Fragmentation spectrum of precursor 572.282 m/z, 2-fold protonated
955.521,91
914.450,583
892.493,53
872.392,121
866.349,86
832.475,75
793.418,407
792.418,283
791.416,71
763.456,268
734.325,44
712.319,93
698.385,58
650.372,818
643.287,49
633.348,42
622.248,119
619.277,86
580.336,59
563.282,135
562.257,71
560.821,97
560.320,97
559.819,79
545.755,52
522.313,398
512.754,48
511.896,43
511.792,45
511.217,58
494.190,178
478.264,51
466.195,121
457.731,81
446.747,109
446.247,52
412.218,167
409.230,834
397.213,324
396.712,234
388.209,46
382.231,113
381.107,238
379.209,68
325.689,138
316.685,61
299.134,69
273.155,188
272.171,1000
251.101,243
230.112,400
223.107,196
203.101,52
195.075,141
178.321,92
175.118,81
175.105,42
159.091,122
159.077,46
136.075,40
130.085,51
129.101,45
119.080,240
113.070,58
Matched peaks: 175.118: y1; 272.171: y2; 409.230: y3; 522.313: y4; 650.372: y5; 325.689: y5 2+; 763.456: y6; 382.231: y6 2+; 914.450: y7; 457.731: y7 2+; 230.112: b2; 381.107: b3; 494.190: b4; 622.248: b5; 872.392: b7; 633.348: y5-NH3; 466.195: a4; 379.209: int QLH
Proposed peptides:
1) TQC[+47.9847]LQLHPR	strong

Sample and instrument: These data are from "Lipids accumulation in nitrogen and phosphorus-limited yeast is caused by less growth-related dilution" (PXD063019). Organisms in this study: Yarrowia lipolytica and Rhodotorula toruloides. Sample details: strain: IFO0880; material: cells; method: label-free data-dependent acquisition, Orbitrap Fusion Lumos. Digested with trypsin. The spectra were recorded with HCD fragmentation.